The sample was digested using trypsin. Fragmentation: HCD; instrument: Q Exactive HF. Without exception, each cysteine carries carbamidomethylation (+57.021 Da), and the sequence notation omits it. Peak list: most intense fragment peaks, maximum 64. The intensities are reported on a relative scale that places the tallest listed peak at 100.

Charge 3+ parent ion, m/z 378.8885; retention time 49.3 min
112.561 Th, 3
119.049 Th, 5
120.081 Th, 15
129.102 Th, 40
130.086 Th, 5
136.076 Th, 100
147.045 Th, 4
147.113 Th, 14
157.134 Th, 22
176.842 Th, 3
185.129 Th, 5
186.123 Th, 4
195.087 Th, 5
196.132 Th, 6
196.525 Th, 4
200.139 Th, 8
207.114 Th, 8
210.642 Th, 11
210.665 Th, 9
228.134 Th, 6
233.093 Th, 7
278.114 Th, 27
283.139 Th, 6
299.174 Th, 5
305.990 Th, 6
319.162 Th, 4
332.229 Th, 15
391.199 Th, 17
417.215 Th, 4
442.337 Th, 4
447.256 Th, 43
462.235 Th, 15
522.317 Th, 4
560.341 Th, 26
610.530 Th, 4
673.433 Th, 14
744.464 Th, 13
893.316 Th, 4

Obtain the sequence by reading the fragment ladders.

The precursor's neutral mass is 1133.644 Da, given m/z 378.8885 and charge 3+.

Beginning at water plus a proton (19.018), read the y ions from the C-terminus:
y1 147.113: +128.095 = K
y3 332.229: +185.116 = a gap consistent with G + K
y4 447.256: +115.027 = maybe D
y5 560.341: +113.085 = L/I
y7 744.464: +184.123 = a gap consistent with A + L/I
Beyond the last y ion, up to the whole peptide (MH+): 390.19 = a stretch that the mass alone does not identify

b series (read from the N-terminus; start 1.007, a proton):
b2 278.114: +277.107 = a gap consistent with N + Y
b3 391.199: +113.085 = L/I
b4 462.235: +71.036 = A

From b 462.235, y 560.341 and the neutral mass: 113.08 = L/I

These singly charged ions give only part of the sequence: [gap 277.107]LALL[gap 115.027][gap 185.116]K. I and L are not distinguished.

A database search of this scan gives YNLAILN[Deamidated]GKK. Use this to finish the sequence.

YN accounts for the 277.107 gap (calc. 277.106).
N[Deamidated] accounts for the 115.027 gap (calc. 115.027).
GK accounts for the 185.116 gap (calc. 185.116).
Whole peptide: calculated 1133.644 Da, measured 1133.644.

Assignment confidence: 99%
What each peak is: y1-H2O at 129.10, y1-NH3 at 130.09, imm(Y) at 136.08, y1 at 147.11, int. LA-CO at 157.13, int. LA at 185.13, int. GK at 186.12, int. NL-CO at 200.14, int. NL at 228.13, b2 at 278.11, int. NLA at 299.17, y3 at 332.23, b3 at 391.20, y4 at 447.26, b4 at 462.24, y5 at 560.34, y7 at 744.46